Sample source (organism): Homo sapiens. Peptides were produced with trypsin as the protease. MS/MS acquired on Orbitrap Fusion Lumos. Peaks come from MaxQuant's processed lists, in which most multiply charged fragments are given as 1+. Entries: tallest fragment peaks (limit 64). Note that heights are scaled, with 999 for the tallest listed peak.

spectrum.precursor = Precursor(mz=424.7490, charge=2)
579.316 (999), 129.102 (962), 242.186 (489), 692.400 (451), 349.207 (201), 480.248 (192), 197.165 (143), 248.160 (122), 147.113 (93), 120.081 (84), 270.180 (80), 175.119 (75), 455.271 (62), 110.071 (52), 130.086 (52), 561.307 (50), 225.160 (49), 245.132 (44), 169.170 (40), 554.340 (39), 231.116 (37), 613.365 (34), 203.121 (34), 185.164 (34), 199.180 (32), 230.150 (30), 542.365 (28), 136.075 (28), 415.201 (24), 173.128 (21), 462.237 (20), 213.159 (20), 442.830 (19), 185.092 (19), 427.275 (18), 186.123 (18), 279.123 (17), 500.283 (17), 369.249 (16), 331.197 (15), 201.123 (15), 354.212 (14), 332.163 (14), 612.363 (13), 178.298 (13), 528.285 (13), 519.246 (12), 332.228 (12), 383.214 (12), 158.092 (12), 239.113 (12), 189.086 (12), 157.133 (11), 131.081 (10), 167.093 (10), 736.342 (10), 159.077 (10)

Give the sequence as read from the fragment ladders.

Converting the precursor at m/z 424.7490 (2+) to neutral mass gives 847.483 Da.

Reading from the C-terminal end, the y series starts at water plus a proton (19.018):
y1 147.113: +128.095 = K
y2 248.160: +101.047 = T
y3 349.207: +101.047 = T
y4 480.248: +131.041 = M
y5 579.316: +99.068 = V
y6 692.400: +113.084 = L/I
The whole peptide (MH+) lies 156.09 above the last y ion, matching V with the terminal +57.02

From a start of one proton (1.007), the b ions read from the N-terminal end:
b2 270.180: +269.173 = a gap that may be L/I + R (this step gives no order)
b3 369.249: +99.069 = V

The peptide comes out as [Carbamidomethyl]-VIVMTTK, calculated mass 847.484 Da. Telling L from I takes more than these masses.

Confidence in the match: 0.85
Fragment annotation:
129.102	a1+
130.086	y1-NH3+
147.113	y1+
185.164	internal IV-CO
203.121	internal VM-CO
213.159	internal IV
230.150	y2-H2O+
231.116	internal VM
242.186	a2+
248.160	y2+
270.180	b2+
331.197	y3-H2O+
332.163	internal VMT
349.207	y3+
369.249	b3+
462.237	y4-H2O+
480.248	y4+
561.307	y5-H2O+
579.316	y5+
692.400	y6+